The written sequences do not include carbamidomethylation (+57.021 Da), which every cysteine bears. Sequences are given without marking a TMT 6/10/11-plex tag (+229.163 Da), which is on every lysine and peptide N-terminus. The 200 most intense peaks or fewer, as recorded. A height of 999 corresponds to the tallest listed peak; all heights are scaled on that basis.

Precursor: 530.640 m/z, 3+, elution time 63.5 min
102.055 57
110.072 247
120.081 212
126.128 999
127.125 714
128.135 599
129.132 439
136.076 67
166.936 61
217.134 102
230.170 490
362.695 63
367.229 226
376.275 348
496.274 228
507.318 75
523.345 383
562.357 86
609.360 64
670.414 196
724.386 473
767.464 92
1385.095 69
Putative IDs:
#1 HELDVPFFK, probability 99%
Mods: only the fixed ones; Calculated monoisotopic mass: 1588.9019 Da; Bonds covered: 8 of 8; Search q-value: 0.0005; Species: Danio rerio; Neutral mass: 1588.898 Da; Residues whose order the peaks leave open: none
Matched peaks:
102.055: immonium E
110.072: immonium H
120.081: immonium F
126.128: reporter ion
127.125: reporter ion
128.135: reporter ion
129.132: reporter ion
230.170: tag ion
362.695: b4^2
367.229: b1
376.275: y1
496.274: b2
523.345: y2
609.360: b3
670.414: y3
724.386: b4
767.464: y4

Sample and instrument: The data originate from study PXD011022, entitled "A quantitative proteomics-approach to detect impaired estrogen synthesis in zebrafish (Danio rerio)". The analysed material came from Danio rerio. Proteins were digested with trypsin. These spectra were measured on Q Exactive.